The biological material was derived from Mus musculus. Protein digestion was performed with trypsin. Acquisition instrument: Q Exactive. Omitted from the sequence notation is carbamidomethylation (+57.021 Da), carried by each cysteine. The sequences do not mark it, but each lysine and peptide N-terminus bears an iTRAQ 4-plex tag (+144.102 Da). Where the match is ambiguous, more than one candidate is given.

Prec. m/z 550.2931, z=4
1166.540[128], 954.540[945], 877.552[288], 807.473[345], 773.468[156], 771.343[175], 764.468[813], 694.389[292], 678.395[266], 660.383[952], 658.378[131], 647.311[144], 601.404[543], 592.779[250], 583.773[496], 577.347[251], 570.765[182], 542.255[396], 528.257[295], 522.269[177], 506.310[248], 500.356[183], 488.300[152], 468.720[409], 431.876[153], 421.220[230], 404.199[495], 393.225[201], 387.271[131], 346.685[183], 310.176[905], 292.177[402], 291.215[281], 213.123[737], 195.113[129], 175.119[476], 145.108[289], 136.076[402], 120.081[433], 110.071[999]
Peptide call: CKDDEFTHLYTLIVR
Match confidence: 0.99
Chemical formula: C93[13C]6H156N24[15N]2O28S | Theoretical neutral mass: 2197.1445 Da | Precursor mass error: -0.6 ppm | Explained intensity: 47% | Bonds covered: 11 of 14 | Precursor neutral mass: 2197.143 Da | Residues whose order the peaks leave open: C1-D3, I13-V14
Annotation:
ion	m/z
H immonium	110.071
y6	764.468
y5	601.404
b7-18^2	583.773
b4^2	404.199
y1	175.119
F immonium	120.081
b5^2	468.720
Y immonium	136.076
b6^2	542.255
tag ion	145.108
y7	877.552
b7^2	592.779
b3^2	346.685
y4	500.356
y3	387.271
b7-18	1166.540